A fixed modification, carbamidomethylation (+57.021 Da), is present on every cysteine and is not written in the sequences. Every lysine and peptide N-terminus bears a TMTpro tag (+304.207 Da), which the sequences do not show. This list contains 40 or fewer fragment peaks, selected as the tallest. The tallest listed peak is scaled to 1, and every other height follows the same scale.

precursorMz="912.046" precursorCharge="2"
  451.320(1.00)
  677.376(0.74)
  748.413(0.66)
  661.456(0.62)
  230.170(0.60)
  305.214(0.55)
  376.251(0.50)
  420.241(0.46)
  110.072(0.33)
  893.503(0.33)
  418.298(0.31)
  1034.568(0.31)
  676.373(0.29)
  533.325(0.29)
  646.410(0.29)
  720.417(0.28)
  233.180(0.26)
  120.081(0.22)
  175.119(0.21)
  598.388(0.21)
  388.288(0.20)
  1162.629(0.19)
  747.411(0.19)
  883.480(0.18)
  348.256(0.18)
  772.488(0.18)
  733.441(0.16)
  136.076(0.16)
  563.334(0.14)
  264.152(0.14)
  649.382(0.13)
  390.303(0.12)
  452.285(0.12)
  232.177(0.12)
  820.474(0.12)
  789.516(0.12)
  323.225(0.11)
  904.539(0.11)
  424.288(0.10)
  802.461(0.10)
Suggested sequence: DLLSSVDQPLK [firm]
Molecular formula: C69[13C]14H141N15[15N]4O25
Calculated monoisotopic mass: 1822.0697 Da
From protein: F-actin-capping protein subunit beta (CAPZB, P47756)
Specificity: one end was not made by the enzyme
Labelled peaks:
  451.320(1.00) <y1>
  677.376(0.74) <unknown>
  748.413(0.66) <unknown>
  661.456(0.62) <y3>
  230.170(0.60) <unknown>
  305.214(0.55) <cleaved tag>
  376.251(0.50) <unknown>
  420.241(0.46) <b1>
  110.072(0.33) <unknown>
  893.503(0.33) <unknown>
  418.298(0.31) <unknown>
  1034.568(0.31) <b7>
  676.373(0.29) <unknown>
  533.325(0.29) <b2>
  646.410(0.29) <b3>
  720.417(0.28) <unknown>
  233.180(0.26) <unknown>
  120.081(0.22) <unknown>
  175.119(0.21) <unknown>
  598.388(0.21) <unknown>
  388.288(0.20) <unknown>
  1162.629(0.19) <b8>
  747.411(0.19) <unknown>
  883.480(0.18) <unknown>
  348.256(0.18) <unknown>
  772.488(0.18) <y4-NH3>
  733.441(0.16) <b4>
  136.076(0.16) <unknown>
  563.334(0.14) <unknown>
  264.152(0.14) <unknown>
  649.382(0.13) <unknown>
  390.303(0.12) <unknown>
  452.285(0.12) <unknown>
  232.177(0.12) <unknown>
  820.474(0.12) <b5>
  789.516(0.12) <y4>
  323.225(0.11) <unknown>
  904.539(0.11) <y5>
  424.288(0.10) <unknown>
  802.461(0.10) <b5-H2O>

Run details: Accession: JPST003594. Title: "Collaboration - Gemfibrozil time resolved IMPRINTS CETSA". The analysed material came from Homo sapiens. The sample: strain: PC3; fraction: 12. The protein sample was treated with trypsin for digestion. Fragmentation was carried out by HCD, with Q Exactive as the instrument.